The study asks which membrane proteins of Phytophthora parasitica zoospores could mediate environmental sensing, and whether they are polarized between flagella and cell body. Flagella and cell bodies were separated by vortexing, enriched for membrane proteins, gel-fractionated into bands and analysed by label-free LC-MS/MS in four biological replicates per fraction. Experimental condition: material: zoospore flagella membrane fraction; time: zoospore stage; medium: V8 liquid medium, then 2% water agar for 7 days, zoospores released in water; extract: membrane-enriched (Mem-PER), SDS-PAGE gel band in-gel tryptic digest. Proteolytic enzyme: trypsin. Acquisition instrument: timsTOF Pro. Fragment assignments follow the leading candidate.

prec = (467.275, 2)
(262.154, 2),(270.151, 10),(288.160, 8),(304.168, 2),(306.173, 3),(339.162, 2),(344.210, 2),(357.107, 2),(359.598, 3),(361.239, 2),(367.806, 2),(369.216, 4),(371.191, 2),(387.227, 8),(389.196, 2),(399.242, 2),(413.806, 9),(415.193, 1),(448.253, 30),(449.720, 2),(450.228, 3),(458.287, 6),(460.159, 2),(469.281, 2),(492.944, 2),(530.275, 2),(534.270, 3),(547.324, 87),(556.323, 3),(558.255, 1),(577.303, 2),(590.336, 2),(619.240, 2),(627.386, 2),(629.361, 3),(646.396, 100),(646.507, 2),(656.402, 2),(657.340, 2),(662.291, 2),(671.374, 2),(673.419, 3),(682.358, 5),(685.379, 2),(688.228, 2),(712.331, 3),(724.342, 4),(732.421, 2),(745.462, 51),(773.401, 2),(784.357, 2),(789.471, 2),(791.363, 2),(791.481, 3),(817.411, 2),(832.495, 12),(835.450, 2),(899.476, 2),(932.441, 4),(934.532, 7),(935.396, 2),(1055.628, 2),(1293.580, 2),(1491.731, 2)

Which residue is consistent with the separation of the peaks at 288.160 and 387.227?
Gap 99.067: valine (V), residue mass 99.068.

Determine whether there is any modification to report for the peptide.
Nope.

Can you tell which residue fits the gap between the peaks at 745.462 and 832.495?
Here the gap is 87.033, a match for serine (S) with its residue mass of 87.032.

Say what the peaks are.
262.154 [y2 +SR]; 448.253 [y4 +SV]; 547.324 [y5 +V]; 646.396 [y6 +V]; 745.462 [y7 +V]; 832.495 [y8 +S]; 288.160 [b3 +TSV]; 387.227 [b4 +V]; 629.361 [y6-NH3]; 270.151 [b3-H2O]; 369.216 [b4-H2O]

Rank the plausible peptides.
1. TSVVVSVSR (confidence 0.99)

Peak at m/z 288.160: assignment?
m/z 288.160 is labelled b3, which refers to the first 3 residues (TSV), charge 1+.

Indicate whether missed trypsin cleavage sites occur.
None.

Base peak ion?
m/z: 646.396 | Ion: y6 | Description: the last 6 residues (VVSVSR), charge 1+

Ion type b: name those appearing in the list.
b3 and b4.